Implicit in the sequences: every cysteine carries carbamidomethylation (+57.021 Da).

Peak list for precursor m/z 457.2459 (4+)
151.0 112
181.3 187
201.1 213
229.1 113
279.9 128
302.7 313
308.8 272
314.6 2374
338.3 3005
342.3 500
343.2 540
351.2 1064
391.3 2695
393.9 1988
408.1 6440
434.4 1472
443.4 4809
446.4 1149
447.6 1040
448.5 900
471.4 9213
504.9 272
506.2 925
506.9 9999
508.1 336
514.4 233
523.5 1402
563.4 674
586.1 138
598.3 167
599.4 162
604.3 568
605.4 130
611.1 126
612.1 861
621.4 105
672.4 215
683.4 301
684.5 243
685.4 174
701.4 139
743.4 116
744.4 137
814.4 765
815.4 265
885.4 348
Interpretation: TTHYTPLACGSNPLK(+4)R(+6) (99%)
Mods: a SILAC label on K15 and a heavy SILAC label on R16; Chemical formula: C72[13C]6H122[2H]4N24O24S; Mass error: -0.3 ppm; Bonds covered: 5 of 15; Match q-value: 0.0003; Protein: H/ACA ribonucleoprotein complex subunit DKC1 (DKC1, O60832); Protein positions: 66-81; Species: Homo sapiens; Order not shown by the fragments: T1-T5, G10-R16
Peaks accounted for: y7(2+) = 391.3, y8(2+) = 471.4, y8(3+) = 314.6, y9(2+) = 506.9, y9(3+) = 338.3, y10(2+) = 563.4, y11(2+) = 612.1, b5 = 604.3, b5(2+) = 302.7, b6(2+) = 351.2, b7 = 814.4, b8 = 885.4, b8(2+) = 443.4, b6-H2O = 683.4, b8-H2O(2+) = 434.4, b9-H2O(2+) = 514.4, y4 or b9(2+) = 523.5, b5 isotope = 605.4, b7 isotope = 815.4

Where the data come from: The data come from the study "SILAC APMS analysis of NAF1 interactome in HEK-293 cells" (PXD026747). Organism of origin: Homo sapiens. Experimental condition: strain: Flp-In T-REx 293; material: cells; time: 3 h induction. The proteins had been digested by trypsin. These spectra were measured on LTQ Orbitrap Elite. The fragment scans are low resolution (about ±0.5 m/z).